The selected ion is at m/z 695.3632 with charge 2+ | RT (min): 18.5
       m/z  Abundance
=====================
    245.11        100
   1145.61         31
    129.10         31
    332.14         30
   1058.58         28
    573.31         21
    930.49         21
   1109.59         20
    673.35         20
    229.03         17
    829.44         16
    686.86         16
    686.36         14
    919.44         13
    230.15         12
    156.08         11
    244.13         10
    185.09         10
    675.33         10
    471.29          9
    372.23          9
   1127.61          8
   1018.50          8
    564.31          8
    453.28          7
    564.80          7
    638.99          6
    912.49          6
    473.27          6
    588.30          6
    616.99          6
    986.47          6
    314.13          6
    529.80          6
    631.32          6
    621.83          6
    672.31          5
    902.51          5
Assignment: KDKVSDGVTKSPE
Match confidence: 0.99
Lower-ranked matches: none
Modified residues: none
Calculated mass: 1388.7147 Da
Explained intensity: 77%
Bond coverage: 10 of 12
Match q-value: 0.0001
Fragment annotation: y2 245.11 | b11 1145.61 | y3 332.14 | b10 1058.58 | b11 2+ 573.31 | b9 930.49 | b6 673.35 | b8 829.44 | p-NH3 2+ 686.86 | p-H2O 2+ 686.36 | y9 919.44 | internal-TK 230.15 | b2 244.13 | internal-SP 185.09 | b4 471.29 | b3 372.23 | b11-H2O 1127.61 | y10 1018.50 | b11-H2O 2+ 564.31 | b4-H2O 453.28 | b11-NH3 2+ 564.80 | b9-H2O 912.49 | y3-H2O 314.13 | b10 2+ 529.80 | y12 2+ 631.32 | b12 2+ 621.83

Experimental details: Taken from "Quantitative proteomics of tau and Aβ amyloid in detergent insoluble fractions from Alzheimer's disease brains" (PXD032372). Derived from Homo sapiens. Proteins were proteolysed with Lys-N. Instrument: Orbitrap Eclipse, HCD.